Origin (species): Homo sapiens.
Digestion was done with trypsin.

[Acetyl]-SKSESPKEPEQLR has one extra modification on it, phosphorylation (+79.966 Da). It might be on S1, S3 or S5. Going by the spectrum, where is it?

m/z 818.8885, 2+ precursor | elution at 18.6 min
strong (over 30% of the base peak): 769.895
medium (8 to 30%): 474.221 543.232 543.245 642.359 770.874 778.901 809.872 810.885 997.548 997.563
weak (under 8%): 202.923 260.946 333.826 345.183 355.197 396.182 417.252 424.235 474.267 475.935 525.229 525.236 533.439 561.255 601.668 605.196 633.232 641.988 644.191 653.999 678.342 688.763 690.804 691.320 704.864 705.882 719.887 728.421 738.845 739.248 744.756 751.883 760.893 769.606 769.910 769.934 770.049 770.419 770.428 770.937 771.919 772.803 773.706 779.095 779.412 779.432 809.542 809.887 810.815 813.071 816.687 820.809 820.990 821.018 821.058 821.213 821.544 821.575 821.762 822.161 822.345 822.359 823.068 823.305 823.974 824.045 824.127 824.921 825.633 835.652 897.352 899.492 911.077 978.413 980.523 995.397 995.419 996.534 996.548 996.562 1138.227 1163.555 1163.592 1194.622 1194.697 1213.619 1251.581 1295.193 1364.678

Site assignment: S5 ([Acetyl]-SKSES[Phospho]PKEPEQLR). Placement on S5 fits b3 at 345.183, b4 at 474.221 and y9 at 1163.555; placement on S3 does not. S5 accounts for b3 at 345.183, b4 at 474.221 and y9 at 1163.555, which S1 cannot do.

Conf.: 99%
Annotation:
642.359: y5
899.492: y7
996.548: y8
1163.555: y9
345.183: b3
474.221: b4
995.419: b8
1194.622: y10-98
543.245: b5-98
1251.581: b11-98
1364.678: b12-98
769.895: precursor-98^2
809.872: precursor-18^2
355.197: int. PKE